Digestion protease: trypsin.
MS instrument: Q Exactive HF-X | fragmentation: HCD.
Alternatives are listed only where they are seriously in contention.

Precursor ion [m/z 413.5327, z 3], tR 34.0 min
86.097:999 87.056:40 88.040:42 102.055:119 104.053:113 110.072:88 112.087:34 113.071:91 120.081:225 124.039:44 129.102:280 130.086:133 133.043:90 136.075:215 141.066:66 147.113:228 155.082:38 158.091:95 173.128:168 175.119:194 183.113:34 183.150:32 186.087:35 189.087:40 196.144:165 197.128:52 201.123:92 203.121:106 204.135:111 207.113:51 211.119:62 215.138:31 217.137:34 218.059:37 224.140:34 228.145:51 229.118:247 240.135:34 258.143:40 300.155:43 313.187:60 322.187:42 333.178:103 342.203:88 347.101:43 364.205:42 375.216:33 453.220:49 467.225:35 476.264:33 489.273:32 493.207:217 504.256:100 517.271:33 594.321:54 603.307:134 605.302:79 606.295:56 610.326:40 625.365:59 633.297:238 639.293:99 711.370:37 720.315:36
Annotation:
  147.113 y1
  333.178 y3
  493.207 y4
  606.295 y5
  228.145 b2
  375.216 b3
  504.256 b4
  633.297 b5
  129.102 y1-H2O
  130.086 y1-NH3
  258.143 y2-H2O
  211.119 b2-NH3
  476.264 a4
  605.302 a5
  347.101 internal C(+57.02)GE
  86.097 imm. L/I
  102.055 imm. E
  112.087 imm. R-NH3
  120.081 imm. F
  133.043 imm. C(cam)
Assignment: ARFEEIC(+57.02)GEK 99%
PTMs: carbamidomethylation on C7
Formula: C52H83N15O18S
Error: +0.1 ppm
Matched intensity: 50%
Bonds covered: 7 of 9
Observed mass: 1237.576 Da
Residues whose order the peaks leave open: A1-R2, G8-E9